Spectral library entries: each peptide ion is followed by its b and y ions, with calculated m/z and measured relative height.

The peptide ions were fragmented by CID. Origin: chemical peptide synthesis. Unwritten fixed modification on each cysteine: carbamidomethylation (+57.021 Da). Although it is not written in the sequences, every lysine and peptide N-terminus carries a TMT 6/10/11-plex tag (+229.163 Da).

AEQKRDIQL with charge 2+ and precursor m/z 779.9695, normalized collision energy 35
(301.207, 2) [b1] (430.250, 4) [b2] (536.337, 12) [b5(2+)] (558.308, 8) [b3] (565.348, 9) [y7(2+)]
(593.851, 100) [b6(2+)] (629.869, 5) [y8(2+)] (644.373, 5) [y5] (650.393, 15) [b7(2+)] (714.422, 54) [b8(2+)]
(915.566, 3) [b4] (1001.630, 3) [y6] (1129.689, 5) [y7] (1258.732, 2) [y8] (1299.779, 2) [b7]

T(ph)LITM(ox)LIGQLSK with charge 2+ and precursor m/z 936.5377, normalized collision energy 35
(376.276, 20) [y1] (411.184, 17) [b1] (463.308, 24) [y2] (524.268, 9) [b2] (576.392, 23) [y3]
(618.365, 2) [y9(2+)] (637.352, 37) [b3] (704.450, 14) [y4] (731.449, 1) [y11(2+)] (738.400, 2) [b4]
(761.472, 100) [y5] (874.556, 33) [y6] (885.435, 6) [b5] (987.640, 25) [y7] (998.519, 13) [b6]
(1111.604, 34) [b7] (1134.675, 14) [y8] (1168.625, 6) [b8] (1235.723, 49) [y9] (1296.684, 10) [b9]
(1348.807, 18) [y10] (1409.768, 9) [b10] (1461.891, 27) [y11] (1496.800, 1) [b11]

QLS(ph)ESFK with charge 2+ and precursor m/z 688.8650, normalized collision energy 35
(358.229, 41) [b1] (376.276, 100) [y1] (471.313, 40) [b2] (510.254, 2) [y6(2+)] (523.344, 34) [y2]
(610.376, 81) [y3] (638.311, 24) [b3] (739.419, 82) [y4] (767.354, 16) [b4] (854.386, 11) [b5]
(906.417, 15) [y5] (1001.454, 34) [b6] (1019.501, 13) [y6]

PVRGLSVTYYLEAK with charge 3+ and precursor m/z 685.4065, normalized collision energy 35
(376.276, 43) [y1] (420.269, 4) [b6(2+)] (426.291, 2) [b2] (447.313, 72) [y2] (469.803, 9) [b7(2+)]
(520.327, 26) [b8(2+)] (558.811, 15) [y7(2+)] (576.355, 92) [y3] (601.858, 72) [b9(2+)] (639.414, 2) [b4]
(651.861, 2) [y9(2+)] (689.440, 17) [y4] (739.932, 87) [b11(2+)] (752.498, 2) [b5] (804.453, 100) [b12(2+)]
(839.530, 13) [b6] (839.972, 43) [b13(2+)] (852.503, 30) [y5] (938.598, 6) [b7] (1015.566, 9) [y6]
(1039.646, 13) [b8] (1116.614, 4) [y7] (1202.709, 19) [b9] (1215.682, 4) [y8] (1365.773, 9) [b10]

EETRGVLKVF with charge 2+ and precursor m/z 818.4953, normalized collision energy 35
(359.213, 6) [b1] (401.716, 1) [b5(2+)] (488.255, 12) [b2] (507.793, 1) [b7(2+)] (524.347, 2) [y7(2+)]
(574.871, 31) [y8(2+)] (589.303, 3) [b3] (622.413, 14) [y3] (639.393, 23) [y9(2+)] (686.422, 65) [b8(2+)]
(735.497, 38) [y4] (735.956, 100) [b9(2+)] (745.404, 18) [b4] (802.426, 8) [b5] (834.565, 2) [y5]
(891.586, 16) [y6] (901.494, 4) [b6] (1014.578, 5) [b7] (1047.688, 2) [y7] (1148.735, 11) [y8]
(1277.778, 4) [y9]

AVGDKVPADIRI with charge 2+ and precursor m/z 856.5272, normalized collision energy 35
(288.203, 16) [y2] (301.207, 3) [b1] (400.276, 3) [b2] (401.287, 67) [y3] (457.297, 2) [b3]
(514.829, 4) [b6(2+)] (570.869, 19) [y8(2+)] (572.324, 20) [b4] (628.382, 2) [y9(2+)] (656.893, 10) [y10(2+)]
(684.404, 10) [y6] (706.427, 2) [y11(2+)] (712.929, 3) [b10(2+)] (783.472, 4) [y7] (790.980, 15) [b11(2+)]
(929.582, 7) [b5] (1028.651, 17) [b6] (1140.730, 16) [y8] (1196.740, 2) [b8] (1311.767, 100) [b9]
(1312.779, 49) [y10] (1411.847, 2) [y11] (1424.851, 2) [b10]

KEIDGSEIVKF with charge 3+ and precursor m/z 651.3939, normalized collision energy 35
(294.218, 2) [b1(2+)] (358.739, 17) [b2(2+)] (415.281, 5) [b3(2+)] (472.794, 100) [b4(2+)] (501.305, 5) [b5(2+)]
(504.800, 3) [y7(2+)] (523.344, 18) [y2] (544.821, 9) [b6(2+)] (587.428, 9) [b1] (609.343, 34) [b7(2+)]
(618.855, 2) [y9(2+)] (622.413, 19) [y3] (665.885, 25) [b8(2+)] (715.419, 17) [b9(2+)] (716.471, 3) [b2]
(735.497, 11) [y4] (829.555, 1) [b3] (864.539, 3) [y5] (944.582, 3) [b4] (951.571, 2) [y6]
(1008.593, 28) [y7] (1123.620, 4) [y8] (1217.678, 2) [b7] (1236.704, 2) [y9] (1330.762, 1) [b8]
(1429.830, 1) [b9]

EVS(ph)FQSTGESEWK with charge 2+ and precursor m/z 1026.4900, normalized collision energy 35
(359.213, 47) [b1] (376.276, 60) [y1] (458.281, 40) [b2] (562.355, 73) [y2] (691.398, 27) [y3]
(772.348, 7) [b4] (778.430, 87) [y4] (900.407, 100) [b5] (907.472, 33) [y5] (964.494, 100) [y6]
(987.439, 20) [b6] (1065.541, 53) [y7] (1152.573, 93) [y8] (1274.550, 33) [b9] (1280.632, 27) [y9]
(1427.700, 80) [y10] (1490.625, 13) [b11] (1594.699, 7) [y11] (1676.704, 20) [b12] (1693.767, 7) [y12]

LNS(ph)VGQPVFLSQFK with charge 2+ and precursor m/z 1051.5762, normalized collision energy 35
(343.254, 7) [b1] (376.276, 32) [y1] (457.297, 15) [b2] (523.344, 12) [y2] (549.331, 3) [y7(2+)]
(597.858, 8) [y8(2+)] (624.296, 4) [b3] (651.403, 8) [y3] (690.398, 8) [y10(2+)] (723.364, 5) [b4]
(738.435, 31) [y4] (739.932, 15) [y11(2+)] (780.385, 14) [b5] (823.431, 8) [y12(2+)] (851.519, 25) [y5]
(880.453, 8) [y13(2+)] (908.444, 61) [b6] (998.587, 54) [y6] (1005.497, 29) [b7] (1097.656, 5) [y7]
(1104.565, 15) [b8] (1194.708, 100) [y8] (1251.634, 11) [b9] (1322.767, 8) [y9] (1364.718, 12) [b10]
(1379.788, 45) [y10] (1451.750, 1) [b11] (1478.857, 20) [y11] (1579.808, 2) [b12] (1645.855, 3) [y12]
(1726.877, 6) [b13] (1759.898, 3) [y13]

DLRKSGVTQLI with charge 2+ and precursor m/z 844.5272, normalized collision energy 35
(345.197, 4) [b1] (558.351, 2) [b6(2+)] (607.885, 4) [b7(2+)] (614.382, 1) [b3] (615.890, 6) [y9(2+)]
(658.409, 3) [b8(2+)] (672.432, 100) [y10(2+)] (722.438, 23) [b9(2+)] (778.980, 15) [b10(2+)] (1074.672, 2) [y8]
(1214.762, 2) [b7] (1343.857, 5) [y10]